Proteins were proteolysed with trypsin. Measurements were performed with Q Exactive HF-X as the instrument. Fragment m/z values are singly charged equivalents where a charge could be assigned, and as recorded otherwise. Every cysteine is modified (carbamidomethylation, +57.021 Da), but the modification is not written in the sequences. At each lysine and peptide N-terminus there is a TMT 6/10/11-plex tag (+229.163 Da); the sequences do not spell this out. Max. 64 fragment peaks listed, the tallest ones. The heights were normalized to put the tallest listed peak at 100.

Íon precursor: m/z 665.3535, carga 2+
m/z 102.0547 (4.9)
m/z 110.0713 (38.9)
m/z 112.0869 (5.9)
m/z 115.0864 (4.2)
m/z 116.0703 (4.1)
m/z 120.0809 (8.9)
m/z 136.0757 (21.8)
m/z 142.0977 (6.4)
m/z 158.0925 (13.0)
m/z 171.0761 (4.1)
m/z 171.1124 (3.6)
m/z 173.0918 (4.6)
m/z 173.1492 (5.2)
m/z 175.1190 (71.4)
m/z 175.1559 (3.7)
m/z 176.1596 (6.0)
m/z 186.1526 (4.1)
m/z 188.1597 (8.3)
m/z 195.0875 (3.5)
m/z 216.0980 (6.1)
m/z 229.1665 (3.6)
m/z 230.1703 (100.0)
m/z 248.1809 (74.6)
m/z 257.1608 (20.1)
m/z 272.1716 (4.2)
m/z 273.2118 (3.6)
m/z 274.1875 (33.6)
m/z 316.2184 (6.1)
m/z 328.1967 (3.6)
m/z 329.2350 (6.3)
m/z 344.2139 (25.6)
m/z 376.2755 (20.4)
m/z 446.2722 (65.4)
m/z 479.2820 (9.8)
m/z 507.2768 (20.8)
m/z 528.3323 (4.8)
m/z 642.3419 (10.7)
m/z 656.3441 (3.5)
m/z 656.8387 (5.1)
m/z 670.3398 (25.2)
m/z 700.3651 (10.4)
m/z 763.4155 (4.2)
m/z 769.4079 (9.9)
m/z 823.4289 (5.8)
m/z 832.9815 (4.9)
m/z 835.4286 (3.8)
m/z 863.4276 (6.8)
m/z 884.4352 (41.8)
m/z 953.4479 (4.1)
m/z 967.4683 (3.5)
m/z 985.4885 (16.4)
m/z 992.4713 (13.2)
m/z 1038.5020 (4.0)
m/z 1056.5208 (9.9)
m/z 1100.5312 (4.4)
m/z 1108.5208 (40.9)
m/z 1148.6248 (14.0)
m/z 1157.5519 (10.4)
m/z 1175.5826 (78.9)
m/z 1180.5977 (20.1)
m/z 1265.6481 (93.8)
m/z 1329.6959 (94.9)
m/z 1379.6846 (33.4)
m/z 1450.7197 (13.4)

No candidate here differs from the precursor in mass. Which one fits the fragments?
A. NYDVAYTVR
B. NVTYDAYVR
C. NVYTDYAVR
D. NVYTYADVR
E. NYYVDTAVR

E
The number of matched b and y ions is 6 for A, 4 for B, 5 for C, 4 for D and 11 for E.

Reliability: 0.99
Peak assignments: 112.0869: immonium R-NH3 | 136.0757: immonium Y | 158.0925: y1-NH3 | 175.1190: y1 | 230.1703: whole tag | 257.1608: y2-NH3 | 274.1875: y2 | 316.2184: a1 | 328.1967: y3-NH3 | 344.2139: b1 | 446.2722: y4 | 479.2820: a2 | 507.2768: b2 | 642.3419: a3 | 656.3441: parent-H2O++ | 656.8387: parent-NH3++ | 670.3398: b3 | 769.4079: b4 | 823.4289: y7 | 884.4352: b5 | 967.4683: b6-H2O | 985.4885: b6 | 1038.5020: b7-H2O | 1056.5208: b7 | 1329.6959: parent